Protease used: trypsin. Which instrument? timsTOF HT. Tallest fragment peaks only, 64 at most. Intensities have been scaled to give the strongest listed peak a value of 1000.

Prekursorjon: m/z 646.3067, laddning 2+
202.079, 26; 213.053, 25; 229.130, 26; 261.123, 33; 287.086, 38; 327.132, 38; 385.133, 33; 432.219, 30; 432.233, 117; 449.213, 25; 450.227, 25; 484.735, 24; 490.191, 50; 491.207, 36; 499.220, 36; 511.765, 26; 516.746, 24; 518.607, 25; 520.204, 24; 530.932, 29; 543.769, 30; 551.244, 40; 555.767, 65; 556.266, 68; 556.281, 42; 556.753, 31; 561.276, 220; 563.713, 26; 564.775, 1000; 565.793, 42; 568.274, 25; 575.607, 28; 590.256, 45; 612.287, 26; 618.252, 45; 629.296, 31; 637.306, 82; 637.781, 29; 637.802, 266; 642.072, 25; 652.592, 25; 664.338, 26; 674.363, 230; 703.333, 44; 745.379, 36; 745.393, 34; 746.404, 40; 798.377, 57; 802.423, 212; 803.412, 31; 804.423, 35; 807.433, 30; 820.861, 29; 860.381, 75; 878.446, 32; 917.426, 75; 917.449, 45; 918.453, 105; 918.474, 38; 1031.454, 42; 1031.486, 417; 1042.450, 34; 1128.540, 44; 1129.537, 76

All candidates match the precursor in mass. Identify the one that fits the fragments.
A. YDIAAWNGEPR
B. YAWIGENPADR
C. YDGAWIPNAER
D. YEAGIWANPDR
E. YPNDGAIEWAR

Choose E, YPNDGAIEWAR.

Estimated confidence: high
Peak assignments:
229.130,y2-NH3
261.123,b2
327.132,int(PND)
432.233,y3
450.227,y8-H2O^2
490.191,b4
555.767,y10-H2O^2
556.266,y10-NH3^2
561.276,y4
564.775,y10^2
568.274,int(PNDGAI)
590.256,a6
618.252,b6
637.306,precursor-H2O^2
637.802,precursor-NH3^2
674.363,y5
745.393,y6
802.423,y7
860.381,b8
917.449,y8
1031.486,y9
1128.540,y10